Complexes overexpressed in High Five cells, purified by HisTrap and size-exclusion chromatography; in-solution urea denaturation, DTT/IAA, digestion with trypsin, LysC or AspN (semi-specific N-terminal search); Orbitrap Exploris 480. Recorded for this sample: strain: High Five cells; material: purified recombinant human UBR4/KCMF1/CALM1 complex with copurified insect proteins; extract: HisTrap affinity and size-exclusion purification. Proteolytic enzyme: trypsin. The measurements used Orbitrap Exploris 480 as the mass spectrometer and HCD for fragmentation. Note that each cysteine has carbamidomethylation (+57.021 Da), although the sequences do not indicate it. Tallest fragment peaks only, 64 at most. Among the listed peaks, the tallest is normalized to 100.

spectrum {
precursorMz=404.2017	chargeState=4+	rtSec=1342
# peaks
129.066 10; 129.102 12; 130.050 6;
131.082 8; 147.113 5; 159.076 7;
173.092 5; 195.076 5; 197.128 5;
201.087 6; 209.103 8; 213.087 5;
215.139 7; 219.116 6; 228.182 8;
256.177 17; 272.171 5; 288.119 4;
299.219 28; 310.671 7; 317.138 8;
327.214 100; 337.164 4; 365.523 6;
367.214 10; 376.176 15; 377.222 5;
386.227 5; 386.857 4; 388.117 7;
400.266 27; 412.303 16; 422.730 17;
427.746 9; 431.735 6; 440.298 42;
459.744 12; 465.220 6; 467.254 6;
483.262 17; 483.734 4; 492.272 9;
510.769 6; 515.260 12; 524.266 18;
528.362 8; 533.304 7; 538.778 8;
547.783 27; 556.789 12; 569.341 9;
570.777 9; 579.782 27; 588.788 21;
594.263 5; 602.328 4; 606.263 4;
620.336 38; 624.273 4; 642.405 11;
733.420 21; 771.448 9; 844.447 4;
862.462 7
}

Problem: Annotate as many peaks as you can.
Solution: 147.113 (y1), 533.304 (y4), 620.336 (y5), 310.671 (y5²⁺), 733.420 (y6), 367.214 (y6²⁺), 862.462 (y7), 431.735 (y7²⁺), 467.254 (y8²⁺), 510.769 (y9²⁺), 129.066 (b2), 337.164 (b4), 465.220 (b6), 594.263 (b7), 129.102 (y1-H2O), 602.328 (y5-H2O), 844.447 (y7-H2O), 422.730 (y7-H2O²⁺), 376.176 (b5-H2O), 288.119 (internal-AES)

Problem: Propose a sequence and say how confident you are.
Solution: GAAHGAESAELSERTK
Estimated probability: 0.99
Other contenders: none found